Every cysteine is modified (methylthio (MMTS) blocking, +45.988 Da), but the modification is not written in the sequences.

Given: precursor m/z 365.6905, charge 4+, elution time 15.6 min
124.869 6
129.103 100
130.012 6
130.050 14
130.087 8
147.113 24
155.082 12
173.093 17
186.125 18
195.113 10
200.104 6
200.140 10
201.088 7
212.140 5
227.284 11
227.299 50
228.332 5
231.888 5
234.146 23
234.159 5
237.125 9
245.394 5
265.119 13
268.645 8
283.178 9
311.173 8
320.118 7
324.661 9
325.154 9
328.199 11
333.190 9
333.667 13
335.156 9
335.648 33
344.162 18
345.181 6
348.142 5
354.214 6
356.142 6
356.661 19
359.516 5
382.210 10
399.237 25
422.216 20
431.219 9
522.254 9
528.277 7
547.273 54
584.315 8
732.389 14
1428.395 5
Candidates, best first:
#1 KAQAEAEGKPSESK 99%
Mods: none
Elemental formula: C60H102N18O24
Backbone bonds with an ion: 10 of 13
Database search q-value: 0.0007
Residues the ladder does not order: G8-K9, P10-E12
What each peak is: y1-H2O 129.103, y1-NH3 130.087, y1 147.113, y3-H2O²⁺ 173.093, b2 200.140, y2 234.146, GKP internal 283.178, b3-NH3 311.173, b3 328.199, y13⁴⁺ 333.667, y3-H2O 345.181, b4-NH3 382.210, b4 399.237, y8-H2O²⁺ 422.216, y8²⁺ 431.219, y10-H2O²⁺ 522.254, b5 528.277, y5 547.273, y7 732.389

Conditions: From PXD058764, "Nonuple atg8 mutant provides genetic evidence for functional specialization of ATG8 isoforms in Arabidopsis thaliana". Sample species: Arabidopsis thaliana. Conditions of this sample: strain: Col-0; material: seedlings, 7-day-old; extract: streptavidin pull-down of biotinylated proteins, on-bead trypsin digest. The protein sample was treated with trypsin for digestion. Recorded with HCD fragmentation (instrument: Orbitrap Exploris 480).